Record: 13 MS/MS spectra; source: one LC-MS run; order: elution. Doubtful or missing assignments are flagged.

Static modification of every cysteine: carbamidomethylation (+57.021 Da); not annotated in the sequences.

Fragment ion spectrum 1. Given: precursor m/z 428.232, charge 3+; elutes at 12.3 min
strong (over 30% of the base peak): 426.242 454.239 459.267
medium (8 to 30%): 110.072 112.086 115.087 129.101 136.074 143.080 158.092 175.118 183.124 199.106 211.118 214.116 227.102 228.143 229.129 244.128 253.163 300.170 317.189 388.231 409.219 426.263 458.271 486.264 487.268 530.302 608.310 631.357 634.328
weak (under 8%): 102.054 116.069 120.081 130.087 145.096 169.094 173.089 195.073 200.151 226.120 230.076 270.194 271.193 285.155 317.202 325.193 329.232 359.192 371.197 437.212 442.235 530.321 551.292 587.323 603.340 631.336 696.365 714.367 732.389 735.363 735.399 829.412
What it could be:
1) RAPEPTTAAAAAR (0.99)
Intensity explained: 63%
Cleavages seen: 10 of 12
Observed mass: 1281.674 Da
Annotation: {"175.12": "y(1) +R", "317.19": "y(3) +AA", "388.23": "y(4) +A", "459.27": "y(5) +A", "530.30": "y(6) +A", "631.36": "y(7) +T", "732.39": "y(8) +T", "228.14": "b(2) +RA", "325.19": "b(3) +P", "454.24": "b(4) +E", "551.29": "b(5) +P", "158.09": "y(1)-17", "229.13": "y(2)-17", "300.17": "y(3)-17", "371.20": "y(4)-17", "442.24": "y(5)-17", "211.12": "b(2)-17", "437.21": "b(4)-17", "634.33": "b(6)-18", "200.15": "a(2)", "426.24": "a(4)", "115.09": "internal AA-28", "143.08": "internal AA", "199.11": "internal PT", "214.12": "internal AAA", "227.10": "internal PE", "244.13": "internal TAA", "285.16": "internal AAAA", "102.05": "imm. E", "112.09": "imm. R-17"}

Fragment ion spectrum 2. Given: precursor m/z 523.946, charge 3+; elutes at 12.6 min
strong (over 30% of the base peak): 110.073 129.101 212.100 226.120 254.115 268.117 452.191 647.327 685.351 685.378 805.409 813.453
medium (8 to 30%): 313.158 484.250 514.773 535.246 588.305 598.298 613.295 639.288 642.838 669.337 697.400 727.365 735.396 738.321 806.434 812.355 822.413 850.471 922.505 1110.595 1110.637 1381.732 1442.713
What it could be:
1) TSPSSPTVKPSPQTR (0.90)
Intensity explained: 25%
Cleavages seen: 6 of 14
Observed mass: 1568.816 Da
Annotation: {"588.31": "y(5)", "685.35": "y(6) +P", "813.45": "y(7) +K", "1110.64": "y(10) +PTV", "642.84": "y(12)(2+) +SS", "1381.73": "y(13) +P", "484.25": "y(4)-17"}

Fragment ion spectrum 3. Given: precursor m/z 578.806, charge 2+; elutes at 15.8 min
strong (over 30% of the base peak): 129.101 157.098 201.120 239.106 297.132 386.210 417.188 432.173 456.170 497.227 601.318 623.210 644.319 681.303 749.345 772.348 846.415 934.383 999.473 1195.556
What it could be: unknown
Observed mass: 1155.597 Da

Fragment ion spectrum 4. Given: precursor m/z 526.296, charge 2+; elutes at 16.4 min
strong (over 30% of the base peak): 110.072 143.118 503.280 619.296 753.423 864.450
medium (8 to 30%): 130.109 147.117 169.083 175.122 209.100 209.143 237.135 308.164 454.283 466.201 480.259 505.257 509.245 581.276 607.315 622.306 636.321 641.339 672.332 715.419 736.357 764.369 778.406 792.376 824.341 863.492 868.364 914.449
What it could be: no peptide assigned
Observed mass: 1050.577 Da

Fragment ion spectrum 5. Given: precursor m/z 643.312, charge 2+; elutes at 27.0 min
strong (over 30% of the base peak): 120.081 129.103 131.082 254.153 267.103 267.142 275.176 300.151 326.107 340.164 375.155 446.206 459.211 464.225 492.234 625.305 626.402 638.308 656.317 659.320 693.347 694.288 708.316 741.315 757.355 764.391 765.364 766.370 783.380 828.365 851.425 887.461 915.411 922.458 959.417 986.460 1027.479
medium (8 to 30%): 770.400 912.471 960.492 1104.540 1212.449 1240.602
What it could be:
1) EGIASATM(ox)YAGAK (0.90)
Intensity explained: 31%
Cleavages seen: 5 of 12
Observed mass: 1284.609 Da
Annotation: {"275.18": "y(3) +GAK", "656.32": "y(6) +M(ox)YA", "757.36": "y(7) +T", "915.41": "y(9) +SA", "986.46": "y(10) +A", "300.15": "b(3) +EGI", "129.10": "y(1)-18", "764.39": "y(8)-64", "851.43": "y(9)-64", "922.46": "y(10)-64"}

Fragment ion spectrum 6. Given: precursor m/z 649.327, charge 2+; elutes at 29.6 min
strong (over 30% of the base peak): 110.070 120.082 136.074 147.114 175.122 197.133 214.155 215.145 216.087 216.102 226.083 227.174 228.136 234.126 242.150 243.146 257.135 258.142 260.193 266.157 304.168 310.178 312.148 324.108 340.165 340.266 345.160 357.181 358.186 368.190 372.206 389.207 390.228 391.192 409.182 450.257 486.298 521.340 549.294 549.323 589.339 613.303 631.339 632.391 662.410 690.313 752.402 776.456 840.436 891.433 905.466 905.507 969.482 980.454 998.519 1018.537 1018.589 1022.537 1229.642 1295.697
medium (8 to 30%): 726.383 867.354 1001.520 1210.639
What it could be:
1) TNLENLYM(ox)KR (0.90)
Intensity explained: 16%
Cleavages seen: 7 of 9
Observed mass: 1296.639 Da
Annotation: {"175.12": "y(1) +R", "450.26": "y(3) +M(ox)K", "613.30": "y(4) +Y", "726.38": "y(5) +L", "840.44": "y(6) +N", "969.48": "y(7) +E", "216.10": "b(2) +TN", "136.07": "imm. Y"}

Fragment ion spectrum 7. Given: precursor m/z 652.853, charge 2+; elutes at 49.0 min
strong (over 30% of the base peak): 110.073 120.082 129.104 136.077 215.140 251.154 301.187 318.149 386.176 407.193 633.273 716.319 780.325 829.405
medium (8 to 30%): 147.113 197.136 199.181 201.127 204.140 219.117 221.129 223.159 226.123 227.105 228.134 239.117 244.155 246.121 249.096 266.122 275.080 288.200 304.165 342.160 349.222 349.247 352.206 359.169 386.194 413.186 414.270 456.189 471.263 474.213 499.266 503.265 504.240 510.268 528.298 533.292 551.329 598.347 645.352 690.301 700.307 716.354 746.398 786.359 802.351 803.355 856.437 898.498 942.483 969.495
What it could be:
1) STFAVFTHLPGK (0.90)
Intensity explained: 22%
Cleavages seen: 5 of 11
Observed mass: 1303.691 Da
Annotation: {"147.11": "y(1) +K", "301.19": "y(3) +PG", "414.27": "y(4) +L", "551.33": "y(5) +H", "407.19": "b(4)", "499.27": "internal FTHL", "110.07": "imm. H", "120.08": "imm. F"}

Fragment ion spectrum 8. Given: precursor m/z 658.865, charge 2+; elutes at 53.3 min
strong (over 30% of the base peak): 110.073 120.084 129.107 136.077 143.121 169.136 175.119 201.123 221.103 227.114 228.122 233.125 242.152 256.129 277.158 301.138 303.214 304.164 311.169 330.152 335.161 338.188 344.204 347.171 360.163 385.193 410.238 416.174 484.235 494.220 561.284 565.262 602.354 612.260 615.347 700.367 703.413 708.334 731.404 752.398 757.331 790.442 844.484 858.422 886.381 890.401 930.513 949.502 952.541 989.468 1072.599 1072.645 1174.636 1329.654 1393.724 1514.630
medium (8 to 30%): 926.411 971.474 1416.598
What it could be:
1) LMDLLEEGLKR (0.90)
Intensity explained: 9%
Cleavages seen: 5 of 10
Observed mass: 1315.715 Da
Annotation: {"175.12": "y(1) +R", "303.21": "y(2) +K", "731.40": "y(6)", "844.48": "y(7) +L", "1072.60": "y(9) +DL"}

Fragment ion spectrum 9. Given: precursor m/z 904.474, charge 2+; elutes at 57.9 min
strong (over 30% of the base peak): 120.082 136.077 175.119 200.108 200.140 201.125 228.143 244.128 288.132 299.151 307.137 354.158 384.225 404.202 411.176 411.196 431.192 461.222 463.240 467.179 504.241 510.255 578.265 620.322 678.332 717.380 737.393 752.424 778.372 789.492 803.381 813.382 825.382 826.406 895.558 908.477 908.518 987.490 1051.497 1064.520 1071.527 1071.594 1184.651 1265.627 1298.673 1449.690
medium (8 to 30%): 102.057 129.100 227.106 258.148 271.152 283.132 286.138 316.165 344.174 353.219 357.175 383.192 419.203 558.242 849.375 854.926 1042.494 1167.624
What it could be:
1) (pyro)-QELGVNLYGVQQHLAR (0.90)
Intensity explained: 24%
Cleavages seen: 7 of 15
Observed mass: 1806.933 Da
Annotation: {"175.12": "y(1) +R", "752.42": "y(6)", "908.52": "y(8) +GV", "1184.65": "y(10) +LY", "1298.67": "y(11) +N", "510.26": "b(5)", "737.39": "b(7) +NL", "1449.69": "b(13)", "228.14": "y(2)-18", "1167.62": "y(10)-17", "384.23": "internal LGVN", "136.08": "imm. Y"}

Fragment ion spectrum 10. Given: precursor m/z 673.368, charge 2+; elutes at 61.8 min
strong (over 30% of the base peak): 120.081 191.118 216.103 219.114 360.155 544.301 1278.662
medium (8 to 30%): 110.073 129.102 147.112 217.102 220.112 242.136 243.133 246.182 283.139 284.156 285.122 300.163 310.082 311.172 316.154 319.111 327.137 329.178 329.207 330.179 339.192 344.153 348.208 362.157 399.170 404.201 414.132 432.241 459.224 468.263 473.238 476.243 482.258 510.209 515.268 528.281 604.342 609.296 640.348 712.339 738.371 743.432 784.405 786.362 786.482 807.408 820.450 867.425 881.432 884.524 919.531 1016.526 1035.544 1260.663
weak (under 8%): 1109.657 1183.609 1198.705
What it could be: none found
Observed mass: 1344.721 Da

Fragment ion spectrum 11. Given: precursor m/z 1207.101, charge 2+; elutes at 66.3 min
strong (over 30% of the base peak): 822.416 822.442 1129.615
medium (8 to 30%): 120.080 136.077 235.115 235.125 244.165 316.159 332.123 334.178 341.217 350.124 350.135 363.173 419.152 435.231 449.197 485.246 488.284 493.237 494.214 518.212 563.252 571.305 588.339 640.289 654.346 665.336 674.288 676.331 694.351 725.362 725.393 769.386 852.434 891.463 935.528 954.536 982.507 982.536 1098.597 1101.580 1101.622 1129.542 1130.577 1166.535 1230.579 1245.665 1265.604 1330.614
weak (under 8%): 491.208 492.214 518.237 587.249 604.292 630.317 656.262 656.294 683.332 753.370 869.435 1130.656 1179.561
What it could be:
1) DSFVSSSLPTFFYIPHQEALK (0.90)
Intensity explained: 32%
Cleavages seen: 8 of 20
Observed mass: 2412.187 Da
Annotation: {"588.34": "y(5)", "725.39": "y(6) +H", "822.44": "y(7) +P", "935.53": "y(8) +I", "1098.60": "y(9) +Y", "1245.67": "y(10) +F", "350.14": "b(3) +DSF", "449.20": "b(4) +V", "571.31": "y(5)-17", "332.12": "b(3)-18", "334.18": "internal SFV", "120.08": "imm. F", "136.08": "imm. Y"}

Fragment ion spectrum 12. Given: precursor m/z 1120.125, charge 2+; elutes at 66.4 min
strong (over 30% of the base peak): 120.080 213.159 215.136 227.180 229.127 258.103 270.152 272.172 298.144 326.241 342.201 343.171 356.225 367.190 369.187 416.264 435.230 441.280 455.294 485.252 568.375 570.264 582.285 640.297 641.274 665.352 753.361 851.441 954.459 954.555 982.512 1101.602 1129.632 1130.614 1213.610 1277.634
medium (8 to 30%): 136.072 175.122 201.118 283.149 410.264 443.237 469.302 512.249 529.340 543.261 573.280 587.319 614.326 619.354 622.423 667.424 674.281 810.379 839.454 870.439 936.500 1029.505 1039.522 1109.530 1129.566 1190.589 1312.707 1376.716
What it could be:
1) LVLLEVPVVSQQM(ox)EELGLAR (0.90)
Intensity explained: 18%
Cleavages seen: 9 of 19
Observed mass: 2238.235 Da
Annotation: {"175.12": "y(1) +R", "416.26": "y(4) +GLA", "529.34": "y(5) +L", "1190.59": "y(10)", "1277.63": "y(11) +S", "1376.72": "y(12) +V", "213.16": "b(2) +LV", "326.24": "b(3) +L", "568.38": "b(5) +LE", "229.13": "y(2)-17"}

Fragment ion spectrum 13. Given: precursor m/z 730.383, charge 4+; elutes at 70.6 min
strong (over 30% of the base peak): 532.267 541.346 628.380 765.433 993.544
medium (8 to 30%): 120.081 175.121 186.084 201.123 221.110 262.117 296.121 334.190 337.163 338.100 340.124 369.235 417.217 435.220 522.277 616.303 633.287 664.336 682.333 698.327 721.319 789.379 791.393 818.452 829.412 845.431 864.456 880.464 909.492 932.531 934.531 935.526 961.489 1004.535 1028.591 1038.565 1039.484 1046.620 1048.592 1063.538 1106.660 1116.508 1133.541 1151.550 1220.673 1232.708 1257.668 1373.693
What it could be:
1) ESPVHTTINDGLSSLFNIIDHSPIGVR (0.90)
Intensity explained: 43%
Cleavages seen: 8 of 26
Observed mass: 2917.503 Da
Annotation: {"175.12": "y(1) +R", "541.35": "y(5)", "628.38": "y(6) +S", "765.43": "y(7) +H", "880.46": "y(8) +D", "993.54": "y(9) +I", "1220.67": "y(11) +NI", "1151.55": "b(11)", "296.12": "b(3)-18", "633.29": "b(6)-18", "961.49": "b(9)-18", "1133.54": "b(11)-18", "334.19": "internal PVH", "340.12": "internal DHS", "120.08": "imm. F"}

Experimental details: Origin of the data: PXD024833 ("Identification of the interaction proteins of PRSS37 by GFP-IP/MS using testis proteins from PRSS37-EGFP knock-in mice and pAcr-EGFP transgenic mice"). This sample is of Mus musculus origin. The study seeks interaction partners of the testis serine protease PRSS37. GFP immunoprecipitations from testis lysates of PRSS37-EGFP knock-in heterozygous mice (three) were compared with those from pAcr-EGFP transgenic mice (three), which served as negative controls for nonspecific binding to anti-GFP beads. Sample conditions: material: testis; genotype: PRSS37-EGFP knock-in heterozygous; extract: anti-GFP immunoprecipitation. Proteins were cut into peptides with trypsin. Instrument used: TripleTOF 5600.